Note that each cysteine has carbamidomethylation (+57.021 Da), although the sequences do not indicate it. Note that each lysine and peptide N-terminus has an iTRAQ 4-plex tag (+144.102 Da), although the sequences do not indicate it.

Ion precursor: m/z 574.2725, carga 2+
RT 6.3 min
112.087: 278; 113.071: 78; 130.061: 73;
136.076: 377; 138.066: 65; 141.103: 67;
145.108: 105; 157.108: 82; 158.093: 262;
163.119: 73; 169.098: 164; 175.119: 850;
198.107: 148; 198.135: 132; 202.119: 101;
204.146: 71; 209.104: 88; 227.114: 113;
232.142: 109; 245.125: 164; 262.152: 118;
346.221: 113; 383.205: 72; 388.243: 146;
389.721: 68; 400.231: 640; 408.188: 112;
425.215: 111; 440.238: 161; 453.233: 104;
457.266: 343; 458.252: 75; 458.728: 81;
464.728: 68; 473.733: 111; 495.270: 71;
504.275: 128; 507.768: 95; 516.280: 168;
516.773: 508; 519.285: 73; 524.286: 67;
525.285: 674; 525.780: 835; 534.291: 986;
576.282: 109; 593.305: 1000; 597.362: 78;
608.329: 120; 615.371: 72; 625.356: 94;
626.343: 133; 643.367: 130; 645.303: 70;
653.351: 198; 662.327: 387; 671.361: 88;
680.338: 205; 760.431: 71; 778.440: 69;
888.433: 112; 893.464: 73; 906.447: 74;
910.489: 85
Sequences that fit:
1. SRS[Phospho]PAYSR: 99%
Modifications: phosphorylation on S3; Formula: C42[13C]3H75N15[15N]O17P; Error: -0.0 ppm; Source protein: Cyclin-dependent kinase 12 (CDK12, Q9NYV4); Observed mass: 1146.530 Da; Order not shown by the fragments: P4-A5
Assignments:
| m/z | ion |
|---|---|
| 112.087 | immonium R-NH3 |
| 136.076 | immonium Y |
| 145.108 | intact tag |
| 157.108 | y1-H2O |
| 158.093 | y1-NH3 |
| 175.119 | y1 |
| 204.146 | a1 |
| 232.142 | b1 |
| 245.125 | y2-NH3 |
| 262.152 | y2 |
| 388.243 | b2 |
| 408.188 | y3-NH3 |
| 425.215 | y3 |
| 457.266 | b3-H3PO4 |
| 525.285 | parent-H3PO4^2 |
| 525.780 | parent-H3PO4^2 isotope |
| 576.282 | y5-NH3 |
| 593.305 | y5 |
| 625.356 | b5-H3PO4 |
| 662.327 | y6-H3PO4 |

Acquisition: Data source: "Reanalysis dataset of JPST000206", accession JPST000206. Biological source: Homo sapiens. IMAC phosphopeptide enrichment, iTRAQ labelling (metastatic 116/117, parent 114/115), SCX fractionation, reversed-phase LC-MS/MS on LTQ Orbitrap Velos with HCD or CID fragmentation. Sample conditions: strain: HCT116; material: cells; extract: IMAC phosphopeptide enrichment; itraq mix: metastatic clone (116, 117) and non-metastatic parent clone (114, 115). Protein digestion was performed with trypsin. The instrument in this experiment was LTQ Orbitrap Velos.